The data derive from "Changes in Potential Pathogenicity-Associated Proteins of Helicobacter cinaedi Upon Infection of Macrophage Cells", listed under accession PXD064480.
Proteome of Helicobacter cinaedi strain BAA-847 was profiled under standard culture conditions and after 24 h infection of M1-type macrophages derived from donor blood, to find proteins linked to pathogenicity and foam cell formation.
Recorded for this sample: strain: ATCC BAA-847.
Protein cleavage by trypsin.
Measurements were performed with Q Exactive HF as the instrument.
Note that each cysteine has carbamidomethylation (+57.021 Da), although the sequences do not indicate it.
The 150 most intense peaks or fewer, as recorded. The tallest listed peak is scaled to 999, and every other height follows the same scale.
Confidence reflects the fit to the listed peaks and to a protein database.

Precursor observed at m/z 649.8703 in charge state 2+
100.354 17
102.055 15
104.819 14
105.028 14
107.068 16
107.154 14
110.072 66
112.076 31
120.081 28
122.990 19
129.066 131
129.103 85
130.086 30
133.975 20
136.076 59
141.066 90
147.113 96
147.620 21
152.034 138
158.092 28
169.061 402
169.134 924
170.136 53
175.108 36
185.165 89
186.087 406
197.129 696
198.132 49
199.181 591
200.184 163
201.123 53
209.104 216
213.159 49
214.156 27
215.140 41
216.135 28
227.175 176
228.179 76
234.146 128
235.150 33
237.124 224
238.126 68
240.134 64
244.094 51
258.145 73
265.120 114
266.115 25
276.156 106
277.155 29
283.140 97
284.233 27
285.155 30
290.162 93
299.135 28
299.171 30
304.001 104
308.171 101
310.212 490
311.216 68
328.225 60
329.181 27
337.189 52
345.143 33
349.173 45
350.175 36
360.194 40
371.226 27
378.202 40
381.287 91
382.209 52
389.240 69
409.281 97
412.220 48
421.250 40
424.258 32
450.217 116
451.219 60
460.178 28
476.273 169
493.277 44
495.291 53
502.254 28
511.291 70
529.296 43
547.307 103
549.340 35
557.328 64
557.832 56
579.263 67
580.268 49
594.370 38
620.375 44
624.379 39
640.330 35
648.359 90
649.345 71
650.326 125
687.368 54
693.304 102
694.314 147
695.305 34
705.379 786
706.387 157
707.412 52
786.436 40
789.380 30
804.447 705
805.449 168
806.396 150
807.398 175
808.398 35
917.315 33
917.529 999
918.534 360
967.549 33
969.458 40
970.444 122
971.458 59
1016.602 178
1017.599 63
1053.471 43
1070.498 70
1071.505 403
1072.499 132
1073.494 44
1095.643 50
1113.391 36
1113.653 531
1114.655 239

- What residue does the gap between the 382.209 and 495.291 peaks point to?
  The observed gap, 113.082, agrees with the residue mass of leucine or isoleucine (L/I), 113.084.

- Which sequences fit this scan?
  GQPVLVGTASIEK - high, 99%

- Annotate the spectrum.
  102.055 = Imm-E | 129.103 = y1-H2O | 130.086 = y1-NH3 | 147.113 = y1 | 158.092 = a2 | 169.061 = b2-NH3 | 169.134 = PV-CO internal | 170.136 = PV-CO internal isotope | 185.165 = VL-CO internal | 186.087 = b2 | 197.129 = PV internal | 198.132 = PV internal isotope | 201.123 = SI internal | 213.159 = VL internal | 258.145 = y2-H2O | 266.115 = b3-NH3 | 276.156 = y2 | 283.140 = b3 | 310.212 = PVL internal | 311.216 = PVL internal isotope | 329.181 = VGTA internal | 371.226 = y3-H2O | 382.209 = b4 | 389.240 = y3 | 409.281 = PVLV internal | 476.273 = y4 | 495.291 = b5 | 529.296 = y5-H2O | 547.307 = y5 | 557.328 = y11++ | 557.832 = y11++ isotope | 687.368 = y7-H2O | 705.379 = y7 | 706.387 = y7 isotope | 786.436 = y8-H2O | 804.447 = y8 | 805.449 = y8 isotope | 917.529 = y9 | 918.534 = y9 isotope | 1016.602 = y10 | 1017.599 = y10 isotope | 1095.643 = y11-H2O | 1113.653 = y11 | 1114.655 = y11 isotope
Looks chimeric with: LITYLNETDSK (2+), giving 227.175 = b2 | 234.146 = y2 | 328.225 = b3 | 349.173 = y3 | 450.217 = y4 | 579.263 = y5 | 693.304 = y6 | 969.458 = y8 | 1070.498 = y9